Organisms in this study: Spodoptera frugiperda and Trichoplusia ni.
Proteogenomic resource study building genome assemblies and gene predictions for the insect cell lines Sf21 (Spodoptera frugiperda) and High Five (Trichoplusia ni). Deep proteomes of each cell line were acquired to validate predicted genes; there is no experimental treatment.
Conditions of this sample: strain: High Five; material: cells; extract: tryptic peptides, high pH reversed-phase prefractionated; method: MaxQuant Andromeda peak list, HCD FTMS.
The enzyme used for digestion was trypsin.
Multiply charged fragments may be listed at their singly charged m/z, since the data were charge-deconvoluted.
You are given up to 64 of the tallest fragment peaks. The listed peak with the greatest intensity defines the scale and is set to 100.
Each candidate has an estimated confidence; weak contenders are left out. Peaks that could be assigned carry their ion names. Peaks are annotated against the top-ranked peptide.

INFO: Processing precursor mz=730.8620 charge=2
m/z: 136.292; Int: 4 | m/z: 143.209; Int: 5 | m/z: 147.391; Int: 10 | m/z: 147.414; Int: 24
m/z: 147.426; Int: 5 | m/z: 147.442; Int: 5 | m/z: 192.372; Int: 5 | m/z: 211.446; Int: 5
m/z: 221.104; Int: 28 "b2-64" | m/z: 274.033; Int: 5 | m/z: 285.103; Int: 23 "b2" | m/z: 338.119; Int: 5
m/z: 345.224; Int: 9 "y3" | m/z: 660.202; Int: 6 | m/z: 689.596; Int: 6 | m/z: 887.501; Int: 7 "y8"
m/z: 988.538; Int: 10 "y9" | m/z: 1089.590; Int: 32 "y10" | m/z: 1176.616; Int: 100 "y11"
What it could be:
1) M(ox)HSTTTQAIEIGR	highly likely, 90%
Calculated mass: 1459.7089 Da; Precursor error: +0.4 ppm; Share of listed intensity explained: 71%; Bond coverage: 5 of 12; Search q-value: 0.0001; Taxon: Trichoplusia ni; Neutral mass: 1459.709 Da; Order not shown by the fragments: M1-H2, T6-E10, I11-R13